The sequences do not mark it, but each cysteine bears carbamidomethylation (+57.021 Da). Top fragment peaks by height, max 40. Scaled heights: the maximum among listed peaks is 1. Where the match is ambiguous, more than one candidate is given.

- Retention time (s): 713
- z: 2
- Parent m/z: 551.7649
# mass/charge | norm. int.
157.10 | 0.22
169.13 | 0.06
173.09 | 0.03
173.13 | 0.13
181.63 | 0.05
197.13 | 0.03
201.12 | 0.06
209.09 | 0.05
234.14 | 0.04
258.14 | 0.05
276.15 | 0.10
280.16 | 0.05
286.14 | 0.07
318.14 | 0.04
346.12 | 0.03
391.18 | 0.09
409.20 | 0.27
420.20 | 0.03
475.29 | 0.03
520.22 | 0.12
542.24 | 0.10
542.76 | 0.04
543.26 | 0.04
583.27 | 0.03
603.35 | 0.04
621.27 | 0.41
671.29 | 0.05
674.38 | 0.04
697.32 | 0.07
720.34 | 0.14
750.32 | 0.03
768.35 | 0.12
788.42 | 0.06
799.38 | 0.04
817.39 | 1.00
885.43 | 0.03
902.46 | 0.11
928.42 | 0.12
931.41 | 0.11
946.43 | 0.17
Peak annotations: y2 +EK 276.15 | y3 +D 391.18 | y4 +E 520.22 | y5 +T 621.27 | y6 +V 720.34 | y7 +P 817.39 | y7^2 409.20 | y8 +E 946.43 | b2 +GV 157.10 | b3 +E 286.14 | y7-H2O 799.38 | y8-H2O 928.42 | a3 258.14 | precursor-H2O^2 542.76 | precursor-NH3^2 543.26 | internal-PV-CO 169.13 | internal-VT-CO 173.13 | internal-PV 197.13 | internal-VT 201.12 | internal-TED 346.12 | internal-PVTED 542.24 | internal-PVTEDE 671.29
Top candidate: GVEPVTEDEK
ID confidence: secure
Chemical formula: C46H75N11O20; Explained intensity: 78%; From protein: Purine-cytosine permease FCY2 (FCY2, P17064); Protein positions: 73-82; Taxon: Saccharomyces cerevisiae; Residues the ladder does not order: G1-V2, E9-K10

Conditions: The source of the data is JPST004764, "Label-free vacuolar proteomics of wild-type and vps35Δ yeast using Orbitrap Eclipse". The biological source of the sample is Saccharomyces cerevisiae. Conditions of this sample: strain: BY4741; material: isolated vacuoles; genotype: vps35 deletion; time: stationary phase. The enzyme used for digestion was trypsin. The spectra come from Orbitrap Eclipse, and fragmentation was by HCD.